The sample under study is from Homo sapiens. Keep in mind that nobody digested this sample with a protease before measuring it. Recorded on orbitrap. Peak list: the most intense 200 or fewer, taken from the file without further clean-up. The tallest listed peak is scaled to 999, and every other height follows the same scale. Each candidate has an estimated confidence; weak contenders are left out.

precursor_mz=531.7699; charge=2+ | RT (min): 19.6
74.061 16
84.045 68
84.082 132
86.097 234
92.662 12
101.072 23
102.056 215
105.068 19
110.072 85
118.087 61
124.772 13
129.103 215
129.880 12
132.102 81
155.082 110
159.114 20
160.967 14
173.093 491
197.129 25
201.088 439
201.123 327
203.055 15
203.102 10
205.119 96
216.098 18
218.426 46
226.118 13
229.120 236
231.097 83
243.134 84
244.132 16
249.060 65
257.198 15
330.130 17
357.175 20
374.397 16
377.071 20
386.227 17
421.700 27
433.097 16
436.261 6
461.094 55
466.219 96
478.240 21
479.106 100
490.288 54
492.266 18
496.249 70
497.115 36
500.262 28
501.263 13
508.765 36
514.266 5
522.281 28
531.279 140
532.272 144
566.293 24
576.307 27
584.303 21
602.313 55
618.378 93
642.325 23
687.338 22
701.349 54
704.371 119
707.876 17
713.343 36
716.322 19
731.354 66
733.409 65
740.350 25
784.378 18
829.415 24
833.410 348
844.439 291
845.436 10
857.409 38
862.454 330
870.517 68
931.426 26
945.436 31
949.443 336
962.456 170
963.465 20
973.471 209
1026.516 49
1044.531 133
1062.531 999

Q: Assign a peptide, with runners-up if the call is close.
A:
1. AEEDKKTEI	confident, 99%

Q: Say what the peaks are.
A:
| m/z | ion |
|---|---|
| 132.102 | y1 |
| 490.288 | y4 |
| 618.378 | y5 |
| 733.409 | y6 |
| 862.454 | y7 |
| 496.249 | y8(2+) |
| 201.088 | b2 |
| 330.130 | b3 |
| 701.349 | b6 |
| 931.426 | b8 |
| 466.219 | b8(2+) |
| 243.134 | y2-H2O |
| 844.439 | y7-H2O |
| 973.471 | y8-H2O |
| 784.378 | b7-H2O |
| 173.093 | a2 |
| 1062.531 | p |
| 501.263 | internal-EDKK |
| 74.061 | imm(T) |
| 84.045 | imm(E-H2O) |
| 84.082 | imm(K-NH3) |
| 86.097 | imm(L/I) |
| 102.056 | imm(E) |
| 845.436 | y7-H2O 13C |

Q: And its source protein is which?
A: PHD finger protein 3 (PHF3, Q92576), residues 771 to 779.

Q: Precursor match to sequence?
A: Theoretical m/z 531.7693; mass error +1.1 ppm.

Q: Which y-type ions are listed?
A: y1, y4, y5, y6, y7 and y8.